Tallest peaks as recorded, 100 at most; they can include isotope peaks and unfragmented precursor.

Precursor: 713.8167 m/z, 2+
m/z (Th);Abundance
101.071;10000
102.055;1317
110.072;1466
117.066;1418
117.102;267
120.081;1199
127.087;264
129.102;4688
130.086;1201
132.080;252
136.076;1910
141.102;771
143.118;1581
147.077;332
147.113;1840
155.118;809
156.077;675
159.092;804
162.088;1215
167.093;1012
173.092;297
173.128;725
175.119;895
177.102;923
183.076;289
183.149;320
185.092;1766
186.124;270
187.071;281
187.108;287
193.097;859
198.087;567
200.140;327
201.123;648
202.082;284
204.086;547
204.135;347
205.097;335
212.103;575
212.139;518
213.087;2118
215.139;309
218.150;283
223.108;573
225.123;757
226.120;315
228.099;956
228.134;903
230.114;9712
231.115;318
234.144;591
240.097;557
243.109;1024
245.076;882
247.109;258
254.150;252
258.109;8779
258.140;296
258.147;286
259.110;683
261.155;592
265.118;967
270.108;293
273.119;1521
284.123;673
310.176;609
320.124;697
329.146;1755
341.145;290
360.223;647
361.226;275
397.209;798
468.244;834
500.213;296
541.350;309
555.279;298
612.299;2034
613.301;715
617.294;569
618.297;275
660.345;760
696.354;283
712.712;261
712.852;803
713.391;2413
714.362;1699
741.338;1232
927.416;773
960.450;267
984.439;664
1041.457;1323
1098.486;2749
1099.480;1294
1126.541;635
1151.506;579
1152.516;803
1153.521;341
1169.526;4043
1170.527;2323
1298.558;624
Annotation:
- y1, 147.113
- y2, 310.176
- y3, 397.209
- y4, 468.244
- y5, 555.279
- y6, 612.299
- y7, 741.338
- y8, 927.416
- y9, 984.439
- y10, 1041.457
- y11, 1098.486
- y12, 1169.526
- y13, 1298.558
- b2, 258.109
- b3, 329.146
- b6, 500.213
- y1-H2O, 129.102
- y1-NH3, 130.086
- y12-H2O, 1151.506
- y12-NH3, 1152.516
- b2-H2O, 240.097
- a1, 101.071
- a2, 230.114
- int. EG, 187.071
- int. AGGG, 243.109
- Imm-E, 102.055
- Imm-Y, 136.076
- Imm-W, 159.092
- a2 M+1, 231.115
- b2 M+1, 259.110
- y6 M+1, 613.301
- y11 M+1, 1099.480
- y12-NH3 M+1, 1153.521
- y12 M+1, 1170.527
Peptide matches:
* (cam)-AEAGGGWEGSASYK (leaning, 70%)
* AE(cam)AGGGWEGSASYK (doubtful, 10%)
* other (doubtful, 20%)
Same sequence; the site is what is uncertain.
Precursor neutral mass: 1425.619 Da

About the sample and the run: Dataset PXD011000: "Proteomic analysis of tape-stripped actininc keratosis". The sample was sourced from Homo sapiens. Experimental condition: material: skin stratum corneum (tape strip); clinical group: actinic keratosis lesion. The protein sample was treated with trypsin for digestion. Instrument = Q Exactive; fragmentation = HCD.